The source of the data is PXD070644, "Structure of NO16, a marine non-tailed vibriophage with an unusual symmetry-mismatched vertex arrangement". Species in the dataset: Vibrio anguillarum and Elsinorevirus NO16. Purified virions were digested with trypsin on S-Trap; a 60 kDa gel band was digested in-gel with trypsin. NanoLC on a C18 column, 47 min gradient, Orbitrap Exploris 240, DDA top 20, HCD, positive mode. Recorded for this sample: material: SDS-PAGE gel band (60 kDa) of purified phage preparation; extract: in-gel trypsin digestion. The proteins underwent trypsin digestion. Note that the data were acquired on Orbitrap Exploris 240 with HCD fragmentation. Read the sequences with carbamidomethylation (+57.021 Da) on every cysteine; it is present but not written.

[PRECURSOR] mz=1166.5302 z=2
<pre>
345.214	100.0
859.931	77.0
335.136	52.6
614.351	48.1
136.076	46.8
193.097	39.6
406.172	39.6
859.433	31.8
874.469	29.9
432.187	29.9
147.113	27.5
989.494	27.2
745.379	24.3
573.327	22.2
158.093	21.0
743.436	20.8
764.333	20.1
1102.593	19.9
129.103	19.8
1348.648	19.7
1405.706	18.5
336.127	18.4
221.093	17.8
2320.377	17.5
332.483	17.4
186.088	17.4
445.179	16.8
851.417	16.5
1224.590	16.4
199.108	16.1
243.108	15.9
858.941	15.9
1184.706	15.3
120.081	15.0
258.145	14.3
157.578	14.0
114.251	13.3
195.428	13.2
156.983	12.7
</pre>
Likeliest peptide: GYNAATGEYGDMIDMGILDPTK - very strong
Modifications: none
Molecular formula: C100H154N24O36S2
Calculated mass: 2331.0399 Da
Precursor mass error: +2.5 ppm
Intensity explained: 55%
Cleavages seen: 12 of 21
Species: Vibrio anguillarum
Peptide ends: one end was not made by the enzyme
Marked peaks: y1 = 147.113, y3 = 345.214, y5 = 573.327, y7 = 743.436, y8 = 874.469, y9 = 989.494, y10 = 1102.593, y12 = 1348.648, b2 = 221.093, b3 = 335.136, b4 = 406.172, b8 = 764.333, y1-18 = 129.103, a2 = 193.097, internal-NA-28 = 158.093, internal-NA = 186.088, internal-PT = 199.108, Y immonium = 136.076